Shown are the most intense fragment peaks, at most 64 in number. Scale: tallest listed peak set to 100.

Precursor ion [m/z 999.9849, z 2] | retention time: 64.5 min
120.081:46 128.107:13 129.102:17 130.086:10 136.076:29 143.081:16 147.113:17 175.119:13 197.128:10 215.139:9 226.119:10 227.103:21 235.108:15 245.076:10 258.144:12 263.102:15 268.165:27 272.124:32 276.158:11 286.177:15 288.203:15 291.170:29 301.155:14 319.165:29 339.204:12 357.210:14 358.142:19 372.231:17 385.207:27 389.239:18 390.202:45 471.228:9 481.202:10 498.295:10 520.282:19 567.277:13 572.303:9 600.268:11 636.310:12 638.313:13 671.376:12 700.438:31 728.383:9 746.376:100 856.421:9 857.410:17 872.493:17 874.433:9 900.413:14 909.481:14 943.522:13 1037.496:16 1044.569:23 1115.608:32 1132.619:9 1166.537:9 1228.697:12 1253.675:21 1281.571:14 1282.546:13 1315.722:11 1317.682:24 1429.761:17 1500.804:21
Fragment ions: {"y1 +K": 147.113, "y12": 1317.682, "b2 +[+42.0106]-LY": 319.165, "b3 +A": 390.202, "y1-H2O": 129.102, "y1-NH3": 130.086, "y5-CH4SO": 572.303, "y12-CH4SO": 1253.675, "b2-H2O": 301.155, "a1": 128.107, "a2": 291.170, "immonium Y": 136.076}
Leading candidate: [+42.0106]-LYAYEPADTALLLDNM[+15.9949]K (speculative)

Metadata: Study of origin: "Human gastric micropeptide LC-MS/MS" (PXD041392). The sample is from Homo sapiens. Sample details: extract: 3-10 kDa ultrafiltration fraction. Enzyme used for proteolysis: trypsin. Acquisition details: instrument Orbitrap Fusion Lumos, fragmentation HCD.